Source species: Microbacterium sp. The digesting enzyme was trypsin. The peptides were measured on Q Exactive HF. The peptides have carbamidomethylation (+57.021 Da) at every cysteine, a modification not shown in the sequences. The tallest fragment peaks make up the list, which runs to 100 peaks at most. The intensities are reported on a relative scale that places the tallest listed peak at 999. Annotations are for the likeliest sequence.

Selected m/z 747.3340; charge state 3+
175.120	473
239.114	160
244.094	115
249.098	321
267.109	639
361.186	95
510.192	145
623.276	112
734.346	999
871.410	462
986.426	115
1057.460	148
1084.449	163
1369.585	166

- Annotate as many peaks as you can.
  * 734.35 = y6
* 267.11 = b2
* 175.12 = y1
* 871.41 = y7
* 249.10 = b2-H2O
* 1369.59 = b13
* 1084.45 = b10
* 239.11 = a2
* 1057.46 = y9
* 510.19 = b4
* 244.09 = EN internal
* 986.43 = y8
* 623.28 = b5
* 361.19 = y3

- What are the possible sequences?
  HENEISGTTDVADHPEFADR
Match probability: 0.99

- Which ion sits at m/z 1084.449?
  What appears at m/z 1084.449 is b10, namely the first 10 residues (HENEISGTTD), charge 1+.